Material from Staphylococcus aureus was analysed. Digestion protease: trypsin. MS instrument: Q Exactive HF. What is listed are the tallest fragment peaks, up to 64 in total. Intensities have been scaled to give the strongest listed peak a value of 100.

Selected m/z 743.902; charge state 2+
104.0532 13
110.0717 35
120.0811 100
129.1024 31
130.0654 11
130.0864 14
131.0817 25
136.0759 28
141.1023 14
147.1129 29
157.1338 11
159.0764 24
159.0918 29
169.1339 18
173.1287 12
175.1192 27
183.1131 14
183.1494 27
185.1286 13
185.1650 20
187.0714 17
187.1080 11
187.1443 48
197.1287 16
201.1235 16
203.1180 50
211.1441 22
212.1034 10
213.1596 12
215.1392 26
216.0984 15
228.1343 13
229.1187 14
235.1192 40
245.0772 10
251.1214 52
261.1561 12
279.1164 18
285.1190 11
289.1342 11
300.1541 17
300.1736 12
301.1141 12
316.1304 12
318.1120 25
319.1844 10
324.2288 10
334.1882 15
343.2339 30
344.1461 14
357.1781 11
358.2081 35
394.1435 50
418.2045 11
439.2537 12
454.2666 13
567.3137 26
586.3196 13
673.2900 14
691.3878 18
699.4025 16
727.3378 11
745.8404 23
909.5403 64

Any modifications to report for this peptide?
No modifications to list.

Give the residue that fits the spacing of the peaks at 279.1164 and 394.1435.
It works out to 115.0271, which fits aspartate (D) (residue mass 115.0269).

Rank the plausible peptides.
FMDALPILNEPVK, probability 99%

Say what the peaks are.
y1 (147.11); y3 (343.23); y5 (586.32); y6 (699.40); y8 (909.54); b2 (279.12); b3 (394.14); y1-H2O (129.10); y1-NH3 (130.09); y4-H2O (454.27); a2 (251.12); int(DAL) (300.15); int(MDA) (318.11); int(LPI) (324.23); int(LNE) (357.18); int(PILNE) (567.31); imm M (104.05); imm F (120.08)

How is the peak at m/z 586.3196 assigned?
What appears at m/z 586.3196 is y5, namely the last 5 residues (NEPVK), charge 1+.